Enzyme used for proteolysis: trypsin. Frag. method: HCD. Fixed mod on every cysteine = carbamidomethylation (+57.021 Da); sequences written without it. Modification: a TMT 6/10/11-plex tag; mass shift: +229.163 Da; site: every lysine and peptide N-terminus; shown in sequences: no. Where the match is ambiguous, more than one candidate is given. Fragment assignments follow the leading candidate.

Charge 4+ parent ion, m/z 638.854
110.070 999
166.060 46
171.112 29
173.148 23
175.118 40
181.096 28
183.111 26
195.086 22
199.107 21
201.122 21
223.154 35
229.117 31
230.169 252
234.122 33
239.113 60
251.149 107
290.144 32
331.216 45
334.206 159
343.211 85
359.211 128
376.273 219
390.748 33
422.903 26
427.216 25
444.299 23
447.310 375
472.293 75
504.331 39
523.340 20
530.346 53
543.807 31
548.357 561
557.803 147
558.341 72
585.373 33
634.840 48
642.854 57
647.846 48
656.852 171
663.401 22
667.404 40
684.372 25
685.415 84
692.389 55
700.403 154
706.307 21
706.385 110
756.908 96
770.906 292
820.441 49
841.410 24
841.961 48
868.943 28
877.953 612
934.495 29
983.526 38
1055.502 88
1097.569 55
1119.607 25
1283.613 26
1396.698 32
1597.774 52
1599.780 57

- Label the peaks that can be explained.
  376.273 = y1; 447.310 = y2; 548.357 = y3; 685.415 = y4; 343.211 = y4^2; 359.211 = b1; 472.293 = b2; 585.373 = b3; 700.403 = b4; 557.803 = b8^2; 656.852 = b10^2; 706.385 = b11^2; 770.906 = b12^2; 820.441 = b13^2; 877.953 = b14^2; 934.495 = b15^2; 530.346 = y3-18; 667.404 = y4-18; 334.206 = y4-18^2; 390.748 = y5-18^2; 983.526 = b7-17; 1097.569 = b8-17; 647.846 = b10-18^2; 868.943 = b14-18^2; 331.216 = a1; 444.299 = a2; 171.112 = internal PT-28; 181.096 = internal PT-18; 183.111 = internal TV-18; 199.107 = internal PT; 201.122 = internal TV; 223.154 = internal LH-28; 229.117 = internal LD; 239.113 = internal HT; 251.149 = internal LH; 427.216 = internal PTVE; 110.070 = Imm-H; 230.169 = whole tag

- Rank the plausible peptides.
  1. EILDSRGNPTVEVDLHTAK: 0.99

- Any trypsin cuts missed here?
  Count: 1. Location: after R6.

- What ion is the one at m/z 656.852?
  What appears at m/z 656.852 is b10^2, namely the first 10 residues (EILDSRGNPT), charge 2+.

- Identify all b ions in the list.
  b1, b2, b3, b4, b8, b10, b11, b12, b13, b14 and b15.